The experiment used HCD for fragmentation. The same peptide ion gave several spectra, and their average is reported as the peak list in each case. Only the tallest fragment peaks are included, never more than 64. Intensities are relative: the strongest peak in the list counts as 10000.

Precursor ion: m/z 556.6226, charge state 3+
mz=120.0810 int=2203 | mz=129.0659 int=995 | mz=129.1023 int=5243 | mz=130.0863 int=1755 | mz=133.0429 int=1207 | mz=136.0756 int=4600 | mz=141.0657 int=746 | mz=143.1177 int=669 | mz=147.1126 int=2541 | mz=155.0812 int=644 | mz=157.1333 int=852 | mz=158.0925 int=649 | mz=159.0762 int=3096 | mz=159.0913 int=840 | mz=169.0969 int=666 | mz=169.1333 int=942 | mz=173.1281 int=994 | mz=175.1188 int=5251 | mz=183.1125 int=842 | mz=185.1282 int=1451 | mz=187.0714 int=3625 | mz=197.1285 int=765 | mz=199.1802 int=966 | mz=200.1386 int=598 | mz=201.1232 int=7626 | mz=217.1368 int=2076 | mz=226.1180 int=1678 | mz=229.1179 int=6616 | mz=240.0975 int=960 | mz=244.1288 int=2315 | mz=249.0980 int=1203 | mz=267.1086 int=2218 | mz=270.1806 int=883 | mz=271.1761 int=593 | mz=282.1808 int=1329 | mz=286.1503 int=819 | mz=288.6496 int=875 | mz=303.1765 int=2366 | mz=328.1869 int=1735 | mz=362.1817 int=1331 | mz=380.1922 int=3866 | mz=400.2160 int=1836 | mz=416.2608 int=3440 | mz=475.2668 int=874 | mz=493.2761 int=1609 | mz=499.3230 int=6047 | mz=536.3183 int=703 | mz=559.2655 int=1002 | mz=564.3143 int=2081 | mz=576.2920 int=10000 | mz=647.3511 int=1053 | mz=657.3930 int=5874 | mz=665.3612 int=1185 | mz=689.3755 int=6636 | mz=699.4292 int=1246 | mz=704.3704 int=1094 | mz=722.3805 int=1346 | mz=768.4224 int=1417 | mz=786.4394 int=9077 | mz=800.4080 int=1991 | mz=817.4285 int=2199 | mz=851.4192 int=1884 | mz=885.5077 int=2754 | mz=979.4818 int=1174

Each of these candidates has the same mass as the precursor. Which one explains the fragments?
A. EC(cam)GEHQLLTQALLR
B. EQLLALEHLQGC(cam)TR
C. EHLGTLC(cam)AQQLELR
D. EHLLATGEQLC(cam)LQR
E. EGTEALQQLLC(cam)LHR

EHLLATGEQLC(cam)LQR, option D. b and y ions matched: 1 for A, 1 for B, 4 for C, 15 for D and 2 for E.

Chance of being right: 99%
Matched peaks: 133.0429 (Imm-C(cam)); 158.0925 (y(1)-NH3); 175.1188 (y(1)); 249.0980 (b(2)-H2O); 267.1086 (b(2)); 286.1503 (y(2)-NH3); 288.6496 (y(4)++); 303.1765 (y(2)); 362.1817 (b(3)-H2O); 380.1922 (b(3)); 416.2608 (y(3)); 475.2668 (b(4)-H2O); 493.2761 (b(4)); 536.3183 (a(5)); 559.2655 (y(4)-NH3); 564.3143 (b(5)); 576.2920 (y(4)); 647.3511 (b(6)-H2O); 665.3612 (b(6)); 689.3755 (y(5)); 704.3704 (b(7)-H2O); 722.3805 (b(7)); 800.4080 (y(6)-NH3); 817.4285 (y(6)); 851.4192 (b(8)); 979.4818 (b(9))